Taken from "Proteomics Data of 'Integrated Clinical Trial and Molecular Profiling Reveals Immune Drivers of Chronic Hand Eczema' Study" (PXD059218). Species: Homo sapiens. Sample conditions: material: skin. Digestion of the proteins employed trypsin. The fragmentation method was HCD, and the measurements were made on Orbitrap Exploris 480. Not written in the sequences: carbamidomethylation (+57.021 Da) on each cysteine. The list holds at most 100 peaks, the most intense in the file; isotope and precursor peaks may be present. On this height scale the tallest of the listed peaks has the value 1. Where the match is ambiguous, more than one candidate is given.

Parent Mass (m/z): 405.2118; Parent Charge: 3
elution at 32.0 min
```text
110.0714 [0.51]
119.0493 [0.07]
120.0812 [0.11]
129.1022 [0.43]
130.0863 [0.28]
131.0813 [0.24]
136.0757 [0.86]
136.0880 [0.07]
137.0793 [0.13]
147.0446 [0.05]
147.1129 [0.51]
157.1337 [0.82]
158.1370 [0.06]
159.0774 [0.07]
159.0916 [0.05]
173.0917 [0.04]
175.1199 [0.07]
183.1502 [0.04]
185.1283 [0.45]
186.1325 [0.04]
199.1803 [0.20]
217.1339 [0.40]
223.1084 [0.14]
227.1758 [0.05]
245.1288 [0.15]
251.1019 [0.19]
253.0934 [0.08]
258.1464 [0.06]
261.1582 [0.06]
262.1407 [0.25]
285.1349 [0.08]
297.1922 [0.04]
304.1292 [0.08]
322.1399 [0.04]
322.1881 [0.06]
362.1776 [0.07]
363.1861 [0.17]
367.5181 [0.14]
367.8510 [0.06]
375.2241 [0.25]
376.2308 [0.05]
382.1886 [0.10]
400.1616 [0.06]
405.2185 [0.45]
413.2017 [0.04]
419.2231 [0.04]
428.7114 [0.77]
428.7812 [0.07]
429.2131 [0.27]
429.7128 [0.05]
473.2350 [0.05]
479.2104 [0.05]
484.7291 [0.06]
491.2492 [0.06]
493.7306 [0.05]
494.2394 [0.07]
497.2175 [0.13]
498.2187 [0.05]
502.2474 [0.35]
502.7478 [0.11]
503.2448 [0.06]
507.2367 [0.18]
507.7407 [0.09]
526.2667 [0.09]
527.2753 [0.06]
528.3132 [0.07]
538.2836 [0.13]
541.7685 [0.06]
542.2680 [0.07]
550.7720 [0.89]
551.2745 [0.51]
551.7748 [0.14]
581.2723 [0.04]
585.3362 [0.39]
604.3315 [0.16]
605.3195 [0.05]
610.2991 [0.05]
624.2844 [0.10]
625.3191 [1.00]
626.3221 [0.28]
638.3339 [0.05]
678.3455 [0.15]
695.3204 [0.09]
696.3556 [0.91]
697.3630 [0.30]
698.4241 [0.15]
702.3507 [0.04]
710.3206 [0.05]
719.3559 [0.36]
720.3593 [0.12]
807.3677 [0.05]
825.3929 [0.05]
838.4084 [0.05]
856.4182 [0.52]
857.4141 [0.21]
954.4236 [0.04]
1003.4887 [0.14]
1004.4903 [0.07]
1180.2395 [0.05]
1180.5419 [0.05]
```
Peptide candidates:
1. IPFHDLQSEK	confident
Elemental formula: C55H84N14O17
Monoisotopic mass: 1212.6139 Da
Share of listed intensity explained: 43%
Backbone bonds with an ion: 8 of 9
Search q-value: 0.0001
Species: Homo sapiens
Observed mass: 1212.614 Da
Residues the ladder does not order: S8-E9
Fragment assignments:
* 550.7720 = y9++
* 428.7114 = y7++
* 856.4182 = y7
* 147.1129 = y1
* 110.0714 = imm. H
* 551.2745 = y9++ isotope
* 129.1022 = y1-H2O
* 719.3559 = y6
* 502.2474 = y8++
* 130.0863 = y1-NH3
* 429.2131 = y7++ isotope
* 857.4141 = y7 isotope
* 363.1861 = y3
* 604.3315 = y5
* 551.7748 = y9++ 2nd isotope
* 367.5181 = y9+++
* 1003.4887 = y8
* 497.2175 = int. PFHD
* 720.3593 = y6 isotope
* 120.0812 = imm. F
* 502.7478 = y8++ isotope
* 382.1886 = int. PFH
* 542.2680 = y9-H2O++ isotope
* 494.2394 = int. HDLQ
* 1004.4903 = y8 isotope
* 367.8510 = y9+++ isotope
* 491.2492 = y4
* 541.7685 = y9-H2O++
* 503.2448 = y8++ 2nd isotope
* 258.1464 = y2-H2O
* 400.1616 = int. FHD
* 498.2187 = int. PFHD isotope
* 610.2991 = b5
* 838.4084 = y7-H2O
* 429.7128 = y7++ 2nd isotope
* 493.7306 = y8-NH3++
* 473.2350 = y4-H2O
* 173.0917 = y3-H2O++
* 183.1502 = a2
Further peaks fit a co-eluting peptide: LASYLDK (2+), giving b2 185.1283, y2 262.1407, y3 375.2241, y4 538.2836, y5 625.3191, y6 696.3556